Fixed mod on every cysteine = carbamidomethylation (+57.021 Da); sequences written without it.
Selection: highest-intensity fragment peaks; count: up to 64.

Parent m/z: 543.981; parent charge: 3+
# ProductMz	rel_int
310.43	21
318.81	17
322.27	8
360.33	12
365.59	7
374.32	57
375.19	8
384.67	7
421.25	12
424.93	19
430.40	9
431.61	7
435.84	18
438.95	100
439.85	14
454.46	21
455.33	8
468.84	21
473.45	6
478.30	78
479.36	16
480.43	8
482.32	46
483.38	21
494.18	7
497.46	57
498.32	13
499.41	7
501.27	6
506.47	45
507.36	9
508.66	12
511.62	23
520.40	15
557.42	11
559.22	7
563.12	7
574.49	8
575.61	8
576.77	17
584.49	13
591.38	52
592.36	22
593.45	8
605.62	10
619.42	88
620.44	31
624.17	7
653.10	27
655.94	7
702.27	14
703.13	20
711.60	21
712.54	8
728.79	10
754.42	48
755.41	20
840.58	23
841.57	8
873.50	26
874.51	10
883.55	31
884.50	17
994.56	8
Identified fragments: 478.30 y3, 374.32 y6++, 520.40 y8++, 584.49 y9++, 653.10 y10++, 435.84 y10+++, 468.84 y11+++, 506.47 y12+++, 591.38 b5, 883.55 b7, 576.77 b10++, 728.79 b12++, 574.49 b5-NH3, 702.27 y11++ or b6-H2O, 479.36 y3 isotope, 592.36 b5 isotope, 884.50 b7 isotope
Possible identities:
#1 LLVHQEYLGVFRR (99%)
Calculated monoisotopic mass: 1628.9151 Da; Bond coverage: 8 of 12; Protein: Paraflagellar rod protein PR40 (O81156); Residues: 165-177

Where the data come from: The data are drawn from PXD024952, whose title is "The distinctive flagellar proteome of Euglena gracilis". organism=Euglena gracilis. Recorded for this sample: strain: Z1; medium: Hutner's medium; material: flagellar fraction. For digestion, trypsin was used. Instrument: LTQ Orbitrap Velos (fragmentation by CID). Fragment tolerance: 0.5 m/z.